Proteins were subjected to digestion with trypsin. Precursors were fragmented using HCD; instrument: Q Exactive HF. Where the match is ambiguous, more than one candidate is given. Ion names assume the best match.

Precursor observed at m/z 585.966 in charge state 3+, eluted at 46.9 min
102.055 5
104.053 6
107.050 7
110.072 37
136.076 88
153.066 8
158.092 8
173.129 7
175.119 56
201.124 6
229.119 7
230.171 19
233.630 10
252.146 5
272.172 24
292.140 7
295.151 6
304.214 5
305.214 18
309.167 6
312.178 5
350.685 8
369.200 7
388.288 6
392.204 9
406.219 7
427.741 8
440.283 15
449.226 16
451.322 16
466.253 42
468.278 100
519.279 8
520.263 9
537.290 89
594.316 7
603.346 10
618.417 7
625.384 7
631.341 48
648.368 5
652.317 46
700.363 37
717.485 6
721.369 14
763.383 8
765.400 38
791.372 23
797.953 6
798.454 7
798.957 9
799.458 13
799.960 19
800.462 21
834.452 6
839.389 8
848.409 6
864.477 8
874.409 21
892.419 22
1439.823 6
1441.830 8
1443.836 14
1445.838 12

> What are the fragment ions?
175.119 y1 | 312.178 y2 | 369.200 y3 | 466.253 y4 | 233.630 y4^2 | 537.290 y5 | 652.317 y6 | 765.400 y7 | 864.477 y8 | 468.278 b1 | 631.341 b2 | 791.372 b3 | 892.419 b4 | 158.092 y1-NH3 | 295.151 y2-NH3 | 449.226 y4-NH3 | 520.263 y5-NH3 | 874.409 b4-H2O | 440.283 a1 | 603.346 a2 | 763.383 a3 | 173.129 int. TV-CO | 201.124 int. TV | 229.119 int. ID | 292.140 int. PGH | 110.072 immonium H | 136.076 immonium Y | 305.214 tag ion

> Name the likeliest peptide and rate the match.
[+304.2071]-YYC[+57.0215]TVIDAPGHR
Confidence: firm, 99%

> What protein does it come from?
Elongation factor 1-alpha 1 (A1, P0DH99), residues 85 to 96; the same sequence is also encoded elsewhere (other genes: 2).